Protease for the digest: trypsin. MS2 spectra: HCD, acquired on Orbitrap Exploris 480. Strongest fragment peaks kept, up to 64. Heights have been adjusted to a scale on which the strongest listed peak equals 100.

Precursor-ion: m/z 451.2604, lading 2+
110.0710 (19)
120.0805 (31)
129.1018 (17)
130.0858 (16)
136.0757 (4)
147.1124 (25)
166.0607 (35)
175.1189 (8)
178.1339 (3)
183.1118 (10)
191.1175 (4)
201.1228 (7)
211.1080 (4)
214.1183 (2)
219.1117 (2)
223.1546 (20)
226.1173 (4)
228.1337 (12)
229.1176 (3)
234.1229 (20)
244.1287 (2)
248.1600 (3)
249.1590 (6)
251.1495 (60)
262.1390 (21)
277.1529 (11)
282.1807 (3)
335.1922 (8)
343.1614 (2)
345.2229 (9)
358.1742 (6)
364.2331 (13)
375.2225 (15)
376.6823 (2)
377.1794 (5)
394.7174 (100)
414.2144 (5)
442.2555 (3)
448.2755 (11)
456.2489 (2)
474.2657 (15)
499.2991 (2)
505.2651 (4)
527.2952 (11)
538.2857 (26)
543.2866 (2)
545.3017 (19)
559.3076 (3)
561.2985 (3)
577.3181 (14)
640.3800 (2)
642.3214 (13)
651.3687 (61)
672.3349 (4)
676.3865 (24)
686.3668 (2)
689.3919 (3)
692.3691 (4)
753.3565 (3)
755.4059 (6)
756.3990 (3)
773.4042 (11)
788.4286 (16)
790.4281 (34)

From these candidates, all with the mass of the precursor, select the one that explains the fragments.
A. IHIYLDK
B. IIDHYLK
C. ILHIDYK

Option A: IHIYLDK.

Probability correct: 0.99
Explained peaks: 147.11 -> y(1); 262.14 -> y(2); 375.22 -> y(3); 538.29 -> y(4); 651.37 -> y(5); 788.43 -> y(6); 394.72 -> y(6) 2+; 251.15 -> b(2); 364.23 -> b(3); 527.30 -> b(4); 640.38 -> b(5); 755.41 -> b(6); 129.10 -> y(1)-H2O; 130.09 -> y(1)-NH3; 244.13 -> y(2)-H2O; 223.15 -> a(2); 499.30 -> a(4); 442.26 -> parent-H2O 2+; 201.12 -> internal-LD-CO; 229.12 -> internal-LD; 249.16 -> internal-IY-CO; 277.15 -> internal-IY; 414.21 -> internal-HIY; 505.27 -> internal-IYLD; 110.07 -> immonium H; 136.08 -> immonium Y